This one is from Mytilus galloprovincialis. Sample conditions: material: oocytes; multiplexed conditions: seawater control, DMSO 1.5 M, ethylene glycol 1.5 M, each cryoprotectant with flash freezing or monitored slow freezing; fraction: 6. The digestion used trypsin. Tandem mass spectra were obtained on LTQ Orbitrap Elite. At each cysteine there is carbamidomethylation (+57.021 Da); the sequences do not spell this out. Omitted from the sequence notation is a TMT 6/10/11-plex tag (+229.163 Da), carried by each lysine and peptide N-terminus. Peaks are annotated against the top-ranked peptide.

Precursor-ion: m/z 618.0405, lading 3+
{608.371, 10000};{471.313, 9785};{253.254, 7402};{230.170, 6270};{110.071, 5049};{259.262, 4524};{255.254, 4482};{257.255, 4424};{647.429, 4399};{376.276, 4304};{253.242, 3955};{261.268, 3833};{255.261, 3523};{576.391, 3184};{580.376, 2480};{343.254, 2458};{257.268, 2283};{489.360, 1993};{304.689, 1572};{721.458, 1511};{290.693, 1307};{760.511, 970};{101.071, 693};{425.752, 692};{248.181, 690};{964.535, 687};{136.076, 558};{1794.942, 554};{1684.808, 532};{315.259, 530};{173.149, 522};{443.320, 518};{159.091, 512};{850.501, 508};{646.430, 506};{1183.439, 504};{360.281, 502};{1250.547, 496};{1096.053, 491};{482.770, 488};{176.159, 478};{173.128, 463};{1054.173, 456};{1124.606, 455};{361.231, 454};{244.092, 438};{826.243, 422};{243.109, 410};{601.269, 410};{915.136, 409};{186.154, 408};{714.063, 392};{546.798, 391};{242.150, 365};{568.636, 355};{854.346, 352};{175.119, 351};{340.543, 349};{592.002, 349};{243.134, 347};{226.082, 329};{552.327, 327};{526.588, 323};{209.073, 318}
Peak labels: y1+ +K = 376.276, y2+ +I = 489.360, y3+ +S = 576.391, y4+ +A = 647.429, y5+ +L = 760.511, b1+ +L = 343.254, b2+ +Q = 471.313, b3+ +H = 608.371, b3++ = 304.689, b4+ +I = 721.458, b4++ = 361.231, b5+ +E = 850.501, b5++ = 425.752, b6+ +N = 964.535, b6++ = 482.770, b7++ +Q = 546.798, a1+ = 315.259, a2+ = 443.320, a3+ = 580.376, internal-EN-H2O = 226.082, internal-QL = 242.150, internal-NQ = 243.109, internal-IE = 243.134, internal-EN = 244.092, immonium Q = 101.071, immonium H = 110.071, cleaved tag = 230.170
Best hit: LQHIENQLASIK
Est. probability: 99%
Modified residues: only the fixed ones
Elemental formula: C77[13C]8H144N20[15N]2O23
Explained intensity: 56%
Protein: Structural maintenance of chromosomes protein (MGAL_10B034073, A0A8B6DBH7)
Location: 695-706
Species: Mytilus galloprovincialis
Residues whose order the peaks leave open: none